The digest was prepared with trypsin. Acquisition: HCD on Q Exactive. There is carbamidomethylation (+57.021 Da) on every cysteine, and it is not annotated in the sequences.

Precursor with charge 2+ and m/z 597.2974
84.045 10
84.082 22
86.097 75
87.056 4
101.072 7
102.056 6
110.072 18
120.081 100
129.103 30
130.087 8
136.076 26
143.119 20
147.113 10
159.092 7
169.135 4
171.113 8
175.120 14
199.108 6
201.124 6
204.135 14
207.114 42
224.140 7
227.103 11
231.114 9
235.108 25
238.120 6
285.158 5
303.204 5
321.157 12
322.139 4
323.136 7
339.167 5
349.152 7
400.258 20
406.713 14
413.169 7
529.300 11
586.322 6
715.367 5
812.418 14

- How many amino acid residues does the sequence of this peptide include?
  Number of residues: 11.

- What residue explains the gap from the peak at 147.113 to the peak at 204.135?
  The distance between the peaks is 57.022, which fits the residue mass of glycine (G), 57.021.

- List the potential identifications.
  SFFPEGEPVGK (prob. 0.99)

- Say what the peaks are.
  84.05 immonium E-H2O; 84.08 immonium K-NH3; 102.06 immonium E; 120.08 immonium F; 129.10 y1-H2O+; 130.09 y1-NH3+; 147.11 y1+; 199.11 internal-PE-CO; 204.14 y2+; 207.11 a2+; 227.10 internal-PE; 235.11 b2+; 303.20 y3+; 400.26 y4+; 406.71 y8++; 413.17 internal-PEGE; 529.30 y5+; 586.32 y6+; 715.37 y7+; 812.42 y8+

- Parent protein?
  Cytochrome c (KsCSTR_05400, Q1Q047, Kuenenia stuttgartiensis), residues 90 to 100.

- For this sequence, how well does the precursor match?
  Calculated m/z 597.2955 implies an error of +3.2 ppm.

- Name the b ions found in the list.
  b2.

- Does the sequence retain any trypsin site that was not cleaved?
  None were missed.